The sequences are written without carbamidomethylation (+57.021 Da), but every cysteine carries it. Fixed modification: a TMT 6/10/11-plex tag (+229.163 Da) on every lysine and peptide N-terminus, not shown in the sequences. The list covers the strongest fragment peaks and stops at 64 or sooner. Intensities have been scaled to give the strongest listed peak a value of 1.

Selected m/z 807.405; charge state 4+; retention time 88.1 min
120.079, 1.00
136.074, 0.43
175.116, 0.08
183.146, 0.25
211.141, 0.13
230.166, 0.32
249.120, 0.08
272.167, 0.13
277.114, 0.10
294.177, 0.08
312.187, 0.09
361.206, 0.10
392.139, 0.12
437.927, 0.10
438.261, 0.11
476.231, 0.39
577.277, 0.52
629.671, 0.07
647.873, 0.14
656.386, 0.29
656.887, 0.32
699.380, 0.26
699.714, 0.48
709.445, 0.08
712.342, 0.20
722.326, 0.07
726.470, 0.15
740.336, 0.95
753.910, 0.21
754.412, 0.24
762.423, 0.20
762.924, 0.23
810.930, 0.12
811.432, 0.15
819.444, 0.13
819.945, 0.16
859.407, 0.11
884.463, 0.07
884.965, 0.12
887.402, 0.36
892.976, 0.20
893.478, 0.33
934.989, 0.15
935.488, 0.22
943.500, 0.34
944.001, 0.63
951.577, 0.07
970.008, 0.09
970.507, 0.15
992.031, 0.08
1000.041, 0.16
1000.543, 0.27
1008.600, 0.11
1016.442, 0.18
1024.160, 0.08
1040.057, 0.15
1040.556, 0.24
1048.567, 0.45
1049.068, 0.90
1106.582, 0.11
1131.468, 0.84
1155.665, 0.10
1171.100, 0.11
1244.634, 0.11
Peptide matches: {"MDTYFEDPLTFNPDRFGPGAPKPR": "very strong"}
Molecular formula: C142[13C]8H222N34[15N]2O41S | Calculated mass: 3225.6323 Da | Backbone bonds with an ion: 19 of 23 | Neutral mass: 3225.591 Da | Order not fixed by the main ion series: P13-D14, P18-A20, P21-K22
Peak annotations: 175.116 [y1], 272.167 [y2], 726.470 [y4], 951.577 [y7], 1008.600 [y8], 1155.665 [y9], 656.386 [y10++], 437.927 [y10+++], 762.423 [y12++], 819.444 [y13++], 892.976 [y14++], 943.500 [y15++], 1000.041 [y16++], 1048.567 [y17++], 699.380 [y17+++], 361.206 [b1], 476.231 [b2], 577.277 [b3], 740.336 [b4], 887.402 [b5], 1016.442 [b6], 1131.468 [b7], 709.445 [y4-NH3], 647.873 [y10-NH3++], 753.910 [y12-NH3++], 810.930 [y13-NH3++], 884.463 [y14-NH3++], 934.989 [y15-NH3++], 1040.057 [y17-NH3++], 722.326 [b4-H2O], 712.342 [a4], 859.407 [a5], 183.146 [internal PL-CO], 211.141 [internal PL], 249.120 [internal TF], 277.114 [internal FE], 294.177 [internal PLT-H2O], 312.187 [internal PLT], 392.139 [internal FED], 120.079 [immonium F], 136.074 [immonium Y], 230.166 [intact tag], 438.261 [y10+++ 13C], 656.887 [y10++ 13C], 699.714 [y17+++ 13C], 754.412 [y12-NH3++ 13C], 762.924 [y12++ 13C], 811.432 [y13-NH3++ 13C], 819.945 [y13++ 13C], 884.965 [y14-NH3++ 13C], 893.478 [y14++ 13C], 935.488 [y15-NH3++ 13C], 944.001 [y15++ 13C], 1000.543 [y16++ 13C], 1040.556 [y17-NH3++ 13C], 1049.068 [y17++ 13C]

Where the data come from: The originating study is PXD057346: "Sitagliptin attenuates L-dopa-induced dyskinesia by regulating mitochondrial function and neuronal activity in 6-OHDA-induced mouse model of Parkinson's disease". The sample was prepared from Mus musculus. Proteolysis was carried out with trypsin. Acquired on Orbitrap Exploris 240 with HCD.